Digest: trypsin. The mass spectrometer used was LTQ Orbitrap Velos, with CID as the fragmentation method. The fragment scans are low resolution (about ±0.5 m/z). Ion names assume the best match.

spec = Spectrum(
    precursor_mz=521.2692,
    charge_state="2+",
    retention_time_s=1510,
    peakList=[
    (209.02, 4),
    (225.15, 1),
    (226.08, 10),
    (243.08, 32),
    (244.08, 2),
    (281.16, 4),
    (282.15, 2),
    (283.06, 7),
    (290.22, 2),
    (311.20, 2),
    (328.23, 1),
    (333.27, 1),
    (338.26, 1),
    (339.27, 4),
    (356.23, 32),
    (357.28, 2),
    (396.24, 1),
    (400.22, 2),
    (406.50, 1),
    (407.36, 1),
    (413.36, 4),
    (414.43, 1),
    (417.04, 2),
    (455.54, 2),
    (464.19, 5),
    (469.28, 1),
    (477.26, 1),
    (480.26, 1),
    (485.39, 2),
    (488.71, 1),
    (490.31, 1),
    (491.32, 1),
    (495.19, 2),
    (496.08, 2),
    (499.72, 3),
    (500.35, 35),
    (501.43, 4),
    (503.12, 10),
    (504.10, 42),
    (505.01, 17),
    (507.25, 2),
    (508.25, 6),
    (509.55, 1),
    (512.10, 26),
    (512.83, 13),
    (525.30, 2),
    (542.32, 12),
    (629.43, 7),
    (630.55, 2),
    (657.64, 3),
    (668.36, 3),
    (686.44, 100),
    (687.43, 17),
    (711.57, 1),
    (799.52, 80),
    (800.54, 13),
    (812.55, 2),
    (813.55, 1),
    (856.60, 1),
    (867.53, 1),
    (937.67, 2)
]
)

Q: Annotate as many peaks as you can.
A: 500.35 = y4+ | 629.43 = y5+ +E | 686.44 = y6+ +G | 799.52 = y7+ +I | 243.08 = b2+ +NQ | 356.23 = b3+ +I | 413.36 = b4+ +G | 542.32 = b5+ +E | 668.36 = y6-H2O+ | 226.08 = b2-NH3+ | 339.27 = b3-NH3+ | 512.10 = parent-H2O++ | 357.28 = b3+ isotope | 414.43 = b4+ isotope | 501.43 = y4+ isotope | 630.55 = y5+ isotope | 687.43 = y6+ isotope | 800.54 = y7+ isotope

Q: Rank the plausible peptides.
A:
1. NQIGEPLDR - 0.99

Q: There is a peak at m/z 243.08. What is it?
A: mz=243.08; ion=b2+; description=the first 2 residues (NQ), charge 1+

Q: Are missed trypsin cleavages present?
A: No missed sites.